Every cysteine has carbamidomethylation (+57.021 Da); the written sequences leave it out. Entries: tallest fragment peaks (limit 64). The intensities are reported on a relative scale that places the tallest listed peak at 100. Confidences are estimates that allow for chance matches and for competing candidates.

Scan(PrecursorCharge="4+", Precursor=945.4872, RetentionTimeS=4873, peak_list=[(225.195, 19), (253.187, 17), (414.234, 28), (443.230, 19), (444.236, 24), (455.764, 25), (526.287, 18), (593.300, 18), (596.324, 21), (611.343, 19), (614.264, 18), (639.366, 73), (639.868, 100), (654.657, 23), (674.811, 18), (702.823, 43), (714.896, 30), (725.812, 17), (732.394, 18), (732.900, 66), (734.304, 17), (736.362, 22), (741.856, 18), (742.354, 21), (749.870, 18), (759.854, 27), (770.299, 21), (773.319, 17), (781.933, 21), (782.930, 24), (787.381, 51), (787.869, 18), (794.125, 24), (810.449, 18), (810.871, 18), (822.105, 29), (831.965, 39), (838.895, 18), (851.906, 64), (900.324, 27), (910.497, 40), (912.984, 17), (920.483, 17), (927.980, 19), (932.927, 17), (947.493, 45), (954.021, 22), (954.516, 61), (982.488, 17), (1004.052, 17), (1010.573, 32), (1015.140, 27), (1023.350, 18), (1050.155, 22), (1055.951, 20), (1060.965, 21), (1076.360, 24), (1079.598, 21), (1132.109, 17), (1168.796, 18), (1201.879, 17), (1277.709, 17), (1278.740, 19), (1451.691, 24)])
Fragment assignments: a2 (225.195) | b2 (253.187) | y12++ (639.366) | y12++ M+1 (639.868) | y14++ (732.394) | b13-H2O++ (749.870) | y15++ (781.933) | b14++ (787.381) | y7 (810.449) | b15++ (851.906) | y18++ (910.497) | y19++ (954.021) | y29+++ (982.488) | y9 (1010.573) | y23++ (1132.109) | y12 (1277.709)
ID: [Delta:H(2)C(2)]-ILTVEDHYYEGGIGEAVSSAVVGEPGITVTHLAVNR
Conf.: unlikely
Observed mass: 3777.920 Da

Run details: The sample under study is from Homo sapiens. Sample details: material: esophagogastric junction tissue. The peptides result from digestion with trypsin. The peptides were measured on autoflex.